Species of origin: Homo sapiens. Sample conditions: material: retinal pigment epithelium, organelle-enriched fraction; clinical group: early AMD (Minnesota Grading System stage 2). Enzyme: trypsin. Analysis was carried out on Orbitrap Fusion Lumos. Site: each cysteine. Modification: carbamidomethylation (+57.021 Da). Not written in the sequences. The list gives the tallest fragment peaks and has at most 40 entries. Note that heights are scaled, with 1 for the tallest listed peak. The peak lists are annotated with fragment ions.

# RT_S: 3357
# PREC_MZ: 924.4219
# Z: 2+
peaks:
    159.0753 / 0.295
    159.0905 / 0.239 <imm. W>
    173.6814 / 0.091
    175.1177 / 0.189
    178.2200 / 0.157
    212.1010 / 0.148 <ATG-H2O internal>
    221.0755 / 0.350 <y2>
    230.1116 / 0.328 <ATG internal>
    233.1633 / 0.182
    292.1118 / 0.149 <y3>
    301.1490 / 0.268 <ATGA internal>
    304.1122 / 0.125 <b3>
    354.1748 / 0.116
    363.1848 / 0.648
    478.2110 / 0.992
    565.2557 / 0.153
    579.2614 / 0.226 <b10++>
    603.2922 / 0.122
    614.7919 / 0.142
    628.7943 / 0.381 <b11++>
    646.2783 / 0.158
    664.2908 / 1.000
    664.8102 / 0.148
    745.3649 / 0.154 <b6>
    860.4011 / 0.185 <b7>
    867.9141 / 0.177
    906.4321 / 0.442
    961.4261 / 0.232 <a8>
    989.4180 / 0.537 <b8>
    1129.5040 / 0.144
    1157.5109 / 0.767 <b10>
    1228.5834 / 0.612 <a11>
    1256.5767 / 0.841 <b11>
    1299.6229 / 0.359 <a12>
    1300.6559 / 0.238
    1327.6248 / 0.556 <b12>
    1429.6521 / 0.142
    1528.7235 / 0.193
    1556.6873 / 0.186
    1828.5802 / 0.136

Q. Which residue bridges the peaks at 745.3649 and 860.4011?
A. Delta = 115.0362; match: aspartate (D) (residue mass 115.0269).

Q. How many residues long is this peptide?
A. It contains 18 residues.

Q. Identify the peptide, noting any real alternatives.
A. {"SSEVWRDEPAVATGAASD": "very strong, 99%"}

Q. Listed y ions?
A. y2 and y3.

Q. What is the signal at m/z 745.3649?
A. Ion b6 is the peak at m/z 745.3649: the first 6 residues (SSEVWR), charge 1+.

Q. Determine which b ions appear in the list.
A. b3, b6, b7, b8, b10, b11 and b12.